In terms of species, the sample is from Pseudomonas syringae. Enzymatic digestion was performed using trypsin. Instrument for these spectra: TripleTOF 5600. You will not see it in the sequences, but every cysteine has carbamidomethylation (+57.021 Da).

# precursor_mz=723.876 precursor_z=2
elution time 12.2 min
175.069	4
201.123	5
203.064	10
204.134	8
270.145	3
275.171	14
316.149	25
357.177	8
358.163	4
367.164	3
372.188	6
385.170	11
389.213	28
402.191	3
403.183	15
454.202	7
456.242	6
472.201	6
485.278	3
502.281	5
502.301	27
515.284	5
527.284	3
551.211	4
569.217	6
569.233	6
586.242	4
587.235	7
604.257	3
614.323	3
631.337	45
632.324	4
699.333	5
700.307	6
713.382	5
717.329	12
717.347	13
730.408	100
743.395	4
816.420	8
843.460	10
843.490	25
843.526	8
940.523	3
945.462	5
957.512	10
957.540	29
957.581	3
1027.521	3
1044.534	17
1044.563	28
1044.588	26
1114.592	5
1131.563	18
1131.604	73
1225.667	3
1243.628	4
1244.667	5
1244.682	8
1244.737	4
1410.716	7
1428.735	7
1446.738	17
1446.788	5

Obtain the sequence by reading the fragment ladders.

At charge 2+, a precursor m/z of 723.876 gives a neutral mass of 1445.737 Da.

For the y series, read from the C-terminus and start from water plus a proton (19.018):
y2 204.134: +185.116 = tentatively G + K, order unknown
y3 275.171: +71.037 = A
y4 389.213: +114.042 = N
y5 502.301: +113.088 = L/I
y6 631.337: +129.036 = E
y7 730.408: +99.071 = V
y8 843.490: +113.082 = L/I
y9 957.540: +114.050 = N
y10 1044.563: +87.023 = S
y11 1131.604: +87.041 = S
y12 1244.682: +113.078 = L/I
MH+ - last y ion: 202.06 = tentatively A + M, or D + S, order unknown

The b series goes from the N-terminus, and its starting value is a proton (1.007):
b2 203.064: +202.057 = tentatively D + S, order unknown
b3 316.149: +113.085 = L/I
b4 403.183: +87.034 = S
b6 604.257: +201.074 = tentatively N + S, order unknown
b7 717.347: +113.090 = L/I
b8 816.420: +99.073 = V
b9 945.462: +129.042 = E
b(n) 1243.628: +298.166 = unidentified residues
Remaining mass between the last b ion and MH+ - H2O: 185.11 = tentatively G + K, order unknown

From these steps alone: <gap 202.057>LSSNLVELNA<gap 185.116>. Leu and Ile weigh the same, so both are written L.

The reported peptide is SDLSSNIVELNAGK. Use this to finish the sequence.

The gap of 202.057 is SD, calculated 202.059.
The gap of 185.116 is GK, calculated 185.116.
Whole peptide: calculated 1445.736 Da, measured 1445.737.

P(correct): 99%
Explained peaks:
ion	m/z
a2	175.069
int(LS)	201.123
b2	203.064
y2	204.134
y3	275.171
b3	316.149
int(ELN)	357.177
y4-NH3	372.188
b4-H2O	385.170
y4	389.213
b4	403.183
int(NIVE)	456.242
b5-H2O	472.201
y5-NH3	485.278
y5	502.301
b6-H2O	586.242
b6-NH3	587.235
b6	604.257
y6-NH3	614.323
y6	631.337
b7-H2O	699.333
b7-NH3	700.307
y7-NH3	713.382
b7	717.347
y7	730.408
b8	816.420
y8	843.490
y9-NH3	940.523
b9	945.462
y9	957.540
y10	1044.563
y11-NH3	1114.592
y11	1131.604
b12	1243.628
y12	1244.682
precursor	1446.738